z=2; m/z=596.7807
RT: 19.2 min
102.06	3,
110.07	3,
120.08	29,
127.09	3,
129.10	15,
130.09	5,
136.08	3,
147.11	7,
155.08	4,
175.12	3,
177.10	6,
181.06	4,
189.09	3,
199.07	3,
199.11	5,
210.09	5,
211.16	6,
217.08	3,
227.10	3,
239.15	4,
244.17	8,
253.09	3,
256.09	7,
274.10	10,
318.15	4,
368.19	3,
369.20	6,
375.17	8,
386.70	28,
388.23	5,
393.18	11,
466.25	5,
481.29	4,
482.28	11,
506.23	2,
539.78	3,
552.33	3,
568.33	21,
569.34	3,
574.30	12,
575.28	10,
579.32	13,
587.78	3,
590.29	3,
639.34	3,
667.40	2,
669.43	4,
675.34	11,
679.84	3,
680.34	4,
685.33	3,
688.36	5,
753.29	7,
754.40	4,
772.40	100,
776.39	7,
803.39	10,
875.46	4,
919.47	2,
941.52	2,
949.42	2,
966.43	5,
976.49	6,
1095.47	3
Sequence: ESGFPTGEGVGR, 0.90
Modified residues: none
Monoisotopic mass: 1191.5520 Da
Matched intensity: 48%
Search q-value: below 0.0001
Protein match: Glycosyl hydrolase BNR repeat-containing protein (Celly_1400, F0RHW3)
Protein positions: 256-267
Residues the ladder does not order: E1-S2, G7-E8, G9-G11
What each peak is: 102.06 a(1); 120.08 Imm-F; 175.12 y(1); 189.09 a(2); 199.07 b(2)-H2O; 199.11 int(PT); 217.08 b(2); 256.09 b(3)-H2O; 274.10 b(3); 386.70 y(8) 2+; 388.23 y(4); 574.30 y(6); 587.78 precursor-H2O 2+; 675.34 y(7); 772.40 y(8); 919.47 y(9); 976.49 y(10)

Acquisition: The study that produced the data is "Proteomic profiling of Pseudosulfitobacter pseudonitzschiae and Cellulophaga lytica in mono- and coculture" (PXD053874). Organisms in this study: Cellulophaga lytica and Pseudosulfitobacter pseudonitzschiae. The sample: material: cells from agar colonies; medium: RMAR agar (1.2% agar). The proteins had been digested by trypsin. The instrument in this experiment was Orbitrap Exploris 480; ions were fragmented by HCD.